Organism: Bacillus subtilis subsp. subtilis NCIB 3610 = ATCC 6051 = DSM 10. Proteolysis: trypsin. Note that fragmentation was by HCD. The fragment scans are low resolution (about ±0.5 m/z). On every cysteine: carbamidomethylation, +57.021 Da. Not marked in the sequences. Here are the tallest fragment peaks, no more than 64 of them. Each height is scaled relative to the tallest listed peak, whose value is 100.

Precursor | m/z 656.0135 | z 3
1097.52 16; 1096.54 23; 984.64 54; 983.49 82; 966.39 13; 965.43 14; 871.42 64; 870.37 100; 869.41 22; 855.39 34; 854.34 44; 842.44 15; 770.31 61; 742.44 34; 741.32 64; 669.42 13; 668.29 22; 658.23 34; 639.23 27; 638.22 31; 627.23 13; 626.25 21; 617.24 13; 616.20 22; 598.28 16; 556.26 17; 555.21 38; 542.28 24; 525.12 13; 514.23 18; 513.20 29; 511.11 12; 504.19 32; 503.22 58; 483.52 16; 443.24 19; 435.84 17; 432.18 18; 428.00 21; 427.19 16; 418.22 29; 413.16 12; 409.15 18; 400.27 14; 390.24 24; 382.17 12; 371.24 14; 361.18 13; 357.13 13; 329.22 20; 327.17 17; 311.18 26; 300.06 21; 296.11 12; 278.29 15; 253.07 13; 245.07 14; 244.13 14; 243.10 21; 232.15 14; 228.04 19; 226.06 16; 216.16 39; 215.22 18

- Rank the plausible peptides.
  {"IRENIDELEGEIHGTLK": "99%"}

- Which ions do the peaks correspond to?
  243.10 (y2-NH3+); 253.07 (b2-NH3+); 278.29 (y5++); 361.18 (y3+); 371.24 (b6++ or a3+); 382.17 (b3-NH3+); 418.22 (y4+); 428.00 (y8++); 435.84 (b7++); 513.20 (b4+); 555.21 (y5+); 556.26 (y5+ isotope); 598.28 (a5+); 626.25 (b5+); 668.29 (y6+); 741.32 (b6+); 742.44 (b6+ isotope); 854.34 (y8+ or b15++); 870.37 (b7+); 871.42 (b7+ isotope); 965.43 (b8-H2O+ or y9-H2O+); 983.49 (y9+ or b8+); 1096.54 (y10+); 1097.52 (y10+ isotope)

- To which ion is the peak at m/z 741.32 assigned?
  m/z 741.32, ion b6+, the first 6 residues (IRENID), charge 1+.

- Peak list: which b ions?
  b4, b5, b6 and b7.